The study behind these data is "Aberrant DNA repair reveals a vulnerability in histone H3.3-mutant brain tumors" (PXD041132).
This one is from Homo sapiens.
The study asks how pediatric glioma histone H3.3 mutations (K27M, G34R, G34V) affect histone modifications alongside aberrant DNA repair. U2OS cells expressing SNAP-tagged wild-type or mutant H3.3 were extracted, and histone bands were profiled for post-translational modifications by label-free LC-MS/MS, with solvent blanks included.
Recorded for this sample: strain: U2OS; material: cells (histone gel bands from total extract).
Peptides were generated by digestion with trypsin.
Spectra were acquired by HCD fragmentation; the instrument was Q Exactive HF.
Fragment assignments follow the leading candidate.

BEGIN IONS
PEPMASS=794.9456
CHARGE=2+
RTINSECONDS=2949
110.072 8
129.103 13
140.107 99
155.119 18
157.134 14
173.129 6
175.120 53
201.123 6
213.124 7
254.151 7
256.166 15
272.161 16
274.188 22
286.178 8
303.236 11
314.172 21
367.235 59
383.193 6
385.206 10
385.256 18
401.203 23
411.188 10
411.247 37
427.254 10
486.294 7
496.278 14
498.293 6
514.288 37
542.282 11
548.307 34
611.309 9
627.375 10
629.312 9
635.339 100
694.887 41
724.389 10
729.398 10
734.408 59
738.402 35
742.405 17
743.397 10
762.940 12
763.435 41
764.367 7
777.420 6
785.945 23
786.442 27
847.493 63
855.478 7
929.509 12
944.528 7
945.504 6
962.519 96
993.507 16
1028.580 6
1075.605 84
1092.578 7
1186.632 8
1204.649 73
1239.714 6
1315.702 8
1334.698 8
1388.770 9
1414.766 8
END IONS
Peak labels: 175.120: y1 +R; 274.188: y2 +V; 411.247: y3 +H; 548.307: y4 +H; 635.339: y5 +S; 734.408: y6 +V; 847.493: y7 +L; 962.519: y8 +D; 1075.605: y9 +L; 1204.649: y10 +E; 1388.770: y11 +K[+56.0262]; 694.887: y11++; 738.402: y12++ +S; 201.123: b2 +LS; 514.288: b4 +K[+56.0262]E; 627.375: b5 +L; 742.405: b6 +D; 855.478: b7 +L; 1315.702: b11; 1414.766: b12 +V; 1186.632: y10-H2O; 729.398: y12-H2O++; 367.235: b3-H2O; 496.278: b4-H2O; 724.389: b6-H2O; 173.129: a2; 486.294: a4; 785.945: precursor-H2O++; 254.151: int. SK[+56.0262]-H2O; 272.161: int. SK[+56.0262]; 286.178: int. K[+56.0262]E-CO; 314.172: int. K[+56.0262]E; 383.193: int. SK[+56.0262]E-H2O; 401.203: int. SK[+56.0262]E; 427.254: int. K[+56.0262]EL; 542.282: int. K[+56.0262]ELD; 110.072: imm. H; 786.442: precursor-H2O++ 13C
Proposed sequence: LSK[+56.0262]ELDLVSHHVR
Assignment confidence: 90%
Other contenders: none found
PTMs: propionylation on K3
Formula: C70H117N21O21
Calculated mass: 1587.8733 Da
Mass error: +2.1 ppm
Intensity explained: 74%
Cleavages seen: 12 of 12
Source protein: Nucleobindin-2 (NUCB2, P80303)
Residues: 88-100
Species: Homo sapiens